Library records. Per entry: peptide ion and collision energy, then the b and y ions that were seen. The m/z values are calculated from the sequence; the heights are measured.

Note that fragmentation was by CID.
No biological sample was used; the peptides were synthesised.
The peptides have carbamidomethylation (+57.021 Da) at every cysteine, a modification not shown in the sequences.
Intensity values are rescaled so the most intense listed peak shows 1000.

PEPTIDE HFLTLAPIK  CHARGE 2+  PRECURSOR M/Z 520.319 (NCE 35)
147.113 (5) [y1]
250.137 (1) [b4^2+]
260.197 (16) [y2]
271.189 (1) [y5^2+]
285.135 (544) [b2]
342.197 (20) [b6^2+]
357.250 (220) [y3]
390.724 (21) [b7^2+]
398.219 (57) [b3]
428.287 (71) [y4]
447.266 (2) [b8^2+]
451.789 (6) [y8^2+]
499.266 (26) [b4]
541.371 (42) [y5]
612.350 (60) [b5]
642.419 (233) [y6]
683.388 (329) [b6]
755.503 (1000) [y7]
780.440 (16) [b7]
893.524 (123) [b8]
902.571 (452) [y8]

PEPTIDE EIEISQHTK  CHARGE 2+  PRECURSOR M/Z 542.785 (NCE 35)
243.134 (151) [b2]
248.160 (179) [y2]
357.201 (220) [y6^2+]
372.177 (292) [b3]
385.219 (295) [y3]
419.209 (3) [b7^2+]
421.722 (338) [y7^2+]
469.733 (24) [b8^2+]
478.264 (217) [y8^2+]
485.261 (91) [b4]
513.278 (320) [y4]
572.293 (47) [b5]
600.310 (1000) [y5]
700.351 (40) [b6]
713.394 (733) [y6]
837.410 (175) [b7]
842.437 (765) [y7]
938.458 (114) [b8]
955.521 (7) [y8]

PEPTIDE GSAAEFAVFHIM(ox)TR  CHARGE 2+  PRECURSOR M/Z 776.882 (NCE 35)
276.167 (46) [y2]
287.135 (17) [b4]
416.178 (57) [b5]
423.202 (146) [y3]
460.245 (32) [y7^2+]
495.763 (14) [y8^2+]
509.243 (3) [b10^2+]
536.286 (282) [y4]
563.246 (80) [b6]
569.297 (230) [y9^2+]
633.819 (74) [y10^2+]
634.283 (182) [b7]
639.303 (3) [b12^2+]
669.337 (149) [y11^2+]
673.345 (688) [y5]
689.827 (25) [b13^2+]
704.856 (42) [y12^2+]
733.352 (231) [b8]
748.372 (29) [y13^2+]
820.413 (1000) [y6]
880.420 (135) [b9]
919.482 (448) [y7]
990.519 (412) [y8]
1017.479 (233) [b10]
1130.563 (218) [b11]
1137.587 (298) [y9]
1266.630 (67) [y10]
1277.598 (65) [b12]
1337.667 (11) [y11]
1378.646 (27) [b13]
1408.704 (5) [y12]

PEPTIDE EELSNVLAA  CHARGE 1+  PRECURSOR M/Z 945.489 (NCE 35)
274.176 (2) [y3]
372.177 (43) [b3]
373.245 (4) [y4]
459.209 (11) [b4]
487.287 (8) [y5]
573.251 (60) [b5]
574.320 (24) [y6]
672.320 (497) [b6]
687.404 (40) [y7]
785.404 (519) [b7]
816.446 (4) [y8]
856.441 (1000) [b8]

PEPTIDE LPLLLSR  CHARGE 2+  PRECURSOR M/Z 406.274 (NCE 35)
175.119 (7) [y1]
211.144 (114) [b2]
262.151 (43) [y2]
301.205 (28) [y5^2+]
324.228 (82) [b3]
349.732 (1000) [y6^2+]
375.235 (173) [y3]
437.312 (49) [b4]
488.319 (197) [y4]
550.396 (22) [b5]
601.403 (312) [y5]
637.428 (3) [b6]
698.456 (106) [y6]